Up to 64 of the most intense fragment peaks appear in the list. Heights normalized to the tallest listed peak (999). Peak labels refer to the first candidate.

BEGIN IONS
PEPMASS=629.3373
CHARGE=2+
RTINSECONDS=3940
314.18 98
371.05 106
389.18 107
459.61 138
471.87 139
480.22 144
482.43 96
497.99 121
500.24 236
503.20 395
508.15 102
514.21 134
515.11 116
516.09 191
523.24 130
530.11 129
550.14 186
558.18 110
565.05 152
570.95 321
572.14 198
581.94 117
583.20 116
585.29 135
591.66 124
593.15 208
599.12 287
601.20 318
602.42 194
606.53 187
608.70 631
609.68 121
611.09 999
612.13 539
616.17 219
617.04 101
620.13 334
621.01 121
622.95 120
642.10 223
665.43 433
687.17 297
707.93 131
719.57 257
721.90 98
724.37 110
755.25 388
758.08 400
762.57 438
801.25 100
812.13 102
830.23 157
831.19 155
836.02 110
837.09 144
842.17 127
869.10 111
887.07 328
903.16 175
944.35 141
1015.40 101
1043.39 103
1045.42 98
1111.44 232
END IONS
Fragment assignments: 389.18 (y3), 503.20 (y4), 616.17 (y5), 687.17 (y6), 758.08 (y7), 887.07 (y8), 601.20 (y11²⁺), 371.05 (b4), 500.24 (b5), 570.95 (b6), 642.10 (b7), 755.25 (b8), 869.10 (b9), 599.12 (y5-NH3), 1111.44 (b11 or y10-H2O), 620.13 (precursor-H2O²⁺), 617.04 (y5+i)
Assignment: GAELEAAINELK (0.99)
PTMs: none
Error: -0.9 ppm
Share of listed intensity explained: 33%
Cleavages seen: 7 of 11
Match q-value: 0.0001
Measured neutral mass: 1256.660 Da
Residues the ladder does not order: A2-L4, E10-K12

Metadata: The protease used was trypsin. Spectra were acquired by CID fragmentation; the instrument was Orbitrap Fusion Lumos. Fragments were measured at unit resolution, so match them within 0.5 m/z.